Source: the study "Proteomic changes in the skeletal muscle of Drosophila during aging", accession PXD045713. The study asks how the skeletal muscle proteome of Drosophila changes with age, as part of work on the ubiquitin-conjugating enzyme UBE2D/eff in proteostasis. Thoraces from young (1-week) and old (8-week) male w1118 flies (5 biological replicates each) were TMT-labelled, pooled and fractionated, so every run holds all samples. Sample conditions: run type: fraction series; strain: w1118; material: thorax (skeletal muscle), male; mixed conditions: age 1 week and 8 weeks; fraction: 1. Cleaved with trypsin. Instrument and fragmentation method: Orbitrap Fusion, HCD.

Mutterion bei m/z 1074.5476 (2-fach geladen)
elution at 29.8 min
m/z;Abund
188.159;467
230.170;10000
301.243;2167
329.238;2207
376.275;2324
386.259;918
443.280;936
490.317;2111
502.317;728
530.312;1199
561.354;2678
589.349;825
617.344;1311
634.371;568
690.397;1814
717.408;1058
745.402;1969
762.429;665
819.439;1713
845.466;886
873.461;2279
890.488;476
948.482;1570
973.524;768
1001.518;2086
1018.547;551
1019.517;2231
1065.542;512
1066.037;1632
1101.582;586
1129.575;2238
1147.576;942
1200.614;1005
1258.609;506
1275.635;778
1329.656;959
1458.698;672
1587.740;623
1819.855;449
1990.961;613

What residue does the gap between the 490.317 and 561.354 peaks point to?
Observed difference: 71.037. Matching residue: alanine (A). Residue mass: 71.037.

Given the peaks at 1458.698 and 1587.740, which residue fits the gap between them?
With a residue mass of 129.043, glutamate (E) matches the gap of 129.042.

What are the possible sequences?
[TMT6plex]-VGGSSQQQQAEEEANK[TMT6plex]
Confidence in the match: very high, 99%
Other candidates: none

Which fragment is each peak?
y1: 376.275
y2: 490.317
y3: 561.354
y4: 690.397
y5: 819.439
y6: 948.482
y7: 1019.517
y8: 1147.576
y9: 1275.635
y15: 1819.855
b1: 329.238
b2: 386.259
b3: 443.280
b4: 530.312
b5: 617.344
b6: 745.402
b7: 873.461
b8: 1001.518
b9: 1129.575
b10: 1200.614
b11: 1329.656
b12: 1458.698
b13: 1587.740
y9-NH3: 1258.609
a1: 301.243
a4: 502.317
a5: 589.349
a6: 717.408
a7: 845.466
a8: 973.524
a9: 1101.582
prec-H2O²⁺: 1065.542
prec-NH3²⁺: 1066.037
cleaved tag: 230.170